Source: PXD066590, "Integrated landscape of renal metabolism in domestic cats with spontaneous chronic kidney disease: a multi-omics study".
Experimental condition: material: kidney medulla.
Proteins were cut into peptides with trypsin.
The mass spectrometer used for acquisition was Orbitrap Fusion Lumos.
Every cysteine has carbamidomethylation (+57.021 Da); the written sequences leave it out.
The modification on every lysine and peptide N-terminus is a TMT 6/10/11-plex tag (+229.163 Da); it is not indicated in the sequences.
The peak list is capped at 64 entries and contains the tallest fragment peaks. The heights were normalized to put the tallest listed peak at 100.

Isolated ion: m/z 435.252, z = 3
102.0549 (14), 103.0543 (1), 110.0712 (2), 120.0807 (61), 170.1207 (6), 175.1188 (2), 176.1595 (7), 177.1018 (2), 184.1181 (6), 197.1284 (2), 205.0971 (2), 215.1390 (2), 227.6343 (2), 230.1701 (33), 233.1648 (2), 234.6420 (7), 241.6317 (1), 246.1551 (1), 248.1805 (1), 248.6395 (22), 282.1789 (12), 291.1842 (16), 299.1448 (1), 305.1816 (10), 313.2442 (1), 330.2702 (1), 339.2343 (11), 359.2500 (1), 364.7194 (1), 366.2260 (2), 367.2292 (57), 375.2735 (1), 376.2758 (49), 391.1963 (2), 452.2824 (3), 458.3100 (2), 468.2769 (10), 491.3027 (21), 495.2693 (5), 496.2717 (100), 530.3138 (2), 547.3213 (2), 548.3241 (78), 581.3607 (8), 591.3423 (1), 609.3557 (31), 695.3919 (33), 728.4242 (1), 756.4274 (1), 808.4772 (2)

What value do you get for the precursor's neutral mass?
1302.734 Da, which is the difference m/z − 1.00728 multiplied by 3.

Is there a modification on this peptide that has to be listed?
None to report.

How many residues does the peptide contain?
Number of residues: 7.

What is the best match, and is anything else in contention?
HELFGDK
ID confidence: 0.99

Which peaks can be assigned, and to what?
376.2758 (y1); 491.3027 (y2); 246.1551 (y2²⁺); 548.3241 (y3); 695.3919 (y4); 808.4772 (y5); 367.2292 (b1); 184.1181 (b1²⁺); 496.2717 (b2); 248.6395 (b2²⁺); 609.3557 (b3); 305.1816 (b3²⁺); 756.4274 (b4); 359.2500 (y1-NH3); 530.3138 (y3-H2O); 591.3423 (b3-H2O); 339.2343 (a1); 468.2769 (a2); 581.3607 (a3); 728.4242 (a4); 177.1018 (internal FG-CO); 205.0971 (internal FG); 102.0549 (Imm-E); 110.0712 (Imm-H); 120.0807 (Imm-F); 230.1701 (whole tag)

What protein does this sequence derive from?
Albumin (ALB, A0ABI7XGQ1), residues 91 to 97.